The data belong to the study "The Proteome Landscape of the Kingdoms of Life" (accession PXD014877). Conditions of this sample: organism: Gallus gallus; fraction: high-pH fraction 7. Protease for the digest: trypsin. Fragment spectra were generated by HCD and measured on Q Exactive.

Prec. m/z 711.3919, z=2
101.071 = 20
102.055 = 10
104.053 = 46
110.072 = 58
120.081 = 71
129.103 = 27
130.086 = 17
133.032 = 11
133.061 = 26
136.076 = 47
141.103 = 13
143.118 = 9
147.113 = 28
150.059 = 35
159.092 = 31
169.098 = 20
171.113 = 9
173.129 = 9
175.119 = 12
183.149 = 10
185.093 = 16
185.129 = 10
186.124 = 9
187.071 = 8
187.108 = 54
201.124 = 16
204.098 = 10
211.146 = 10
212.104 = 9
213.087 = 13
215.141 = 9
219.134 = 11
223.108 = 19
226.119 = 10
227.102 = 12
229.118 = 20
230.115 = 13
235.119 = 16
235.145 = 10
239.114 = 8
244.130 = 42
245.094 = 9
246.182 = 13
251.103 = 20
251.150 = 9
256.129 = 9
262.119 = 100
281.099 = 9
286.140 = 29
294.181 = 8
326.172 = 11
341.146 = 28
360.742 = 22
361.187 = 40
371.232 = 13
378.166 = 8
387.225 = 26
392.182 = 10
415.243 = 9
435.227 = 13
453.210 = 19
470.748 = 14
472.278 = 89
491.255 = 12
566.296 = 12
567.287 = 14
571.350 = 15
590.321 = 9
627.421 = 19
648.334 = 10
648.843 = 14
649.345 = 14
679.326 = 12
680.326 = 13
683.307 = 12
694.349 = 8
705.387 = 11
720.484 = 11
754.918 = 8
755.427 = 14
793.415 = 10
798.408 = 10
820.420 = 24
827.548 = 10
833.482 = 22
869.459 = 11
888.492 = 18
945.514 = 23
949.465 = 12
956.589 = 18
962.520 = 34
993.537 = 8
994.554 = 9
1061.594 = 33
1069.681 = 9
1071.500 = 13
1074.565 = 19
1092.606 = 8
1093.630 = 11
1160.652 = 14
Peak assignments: y1 = 147.11; y2 = 246.18; y4 = 472.28; y5 = 571.35; y7 = 833.48; y8 = 962.52; y9 = 1061.59; y10 = 1160.65; b2 = 262.12; b3 = 361.19; y1-18 = 129.10; y1-17 = 130.09; b2-17 = 245.09; int(VPE) = 326.17; int(VQ(deam)Y) = 392.18; int(VVQ(deam)Y) = 491.26; E immonium = 102.06; F immonium = 120.08; Y immonium = 136.08
Assignment: FNVVQ(deam)YVVPEVK
Confidence: strong, 90%
Theoretical neutral mass: 1420.7602 Da
Precursor error: +6.3 ppm
Explained intensity: 32%
Backbone bonds with an ion: 8 of 11
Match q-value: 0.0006
Protein: Eukaryotic translation initiation factor 3 subunit A (EIF3A, A0A8V0XE72)
Stretches of unproven order: F1-N2, Y6-V7, P9-E10